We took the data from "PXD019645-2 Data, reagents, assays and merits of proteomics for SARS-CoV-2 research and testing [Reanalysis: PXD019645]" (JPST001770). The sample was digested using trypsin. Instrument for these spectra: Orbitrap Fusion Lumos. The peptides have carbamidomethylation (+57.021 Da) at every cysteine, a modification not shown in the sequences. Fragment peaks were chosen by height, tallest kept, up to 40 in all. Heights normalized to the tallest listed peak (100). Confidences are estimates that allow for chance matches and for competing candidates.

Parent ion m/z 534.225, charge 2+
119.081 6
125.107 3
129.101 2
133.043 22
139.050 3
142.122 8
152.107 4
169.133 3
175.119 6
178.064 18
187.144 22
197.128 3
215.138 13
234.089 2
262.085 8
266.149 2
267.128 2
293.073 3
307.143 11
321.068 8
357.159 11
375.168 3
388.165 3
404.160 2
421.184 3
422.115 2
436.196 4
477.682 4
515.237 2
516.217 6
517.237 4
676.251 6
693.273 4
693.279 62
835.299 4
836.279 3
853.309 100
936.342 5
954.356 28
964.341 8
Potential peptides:
* LTCCPTCR - 0.99
Chemical formula: C40H70N14O14S3 | Monoisotopic mass: 1066.4358 Da | Precursor neutral mass: 1066.435 Da | Order not shown by the fragments: T6-C7
Explained peaks:
  133.043 imm. C(cam)
  175.119 y1
  187.144 a2
  197.128 b2-H2O
  215.138 b2
  234.089 TC-CO internal
  262.085 TC internal
  267.128 y4^2
  293.073 CC-CO internal
  321.068 CC internal
  357.159 b3-H2O
  375.168 b3
  422.115 TCC internal
  436.196 y3
  477.682 y7^2
  515.237 y4-H2O
  516.217 y4-NH3
  676.251 y5-NH3
  693.279 y5
  835.299 y6-H2O
  836.279 y6-NH3
  853.309 y6
  936.342 y7-H2O
  954.356 y7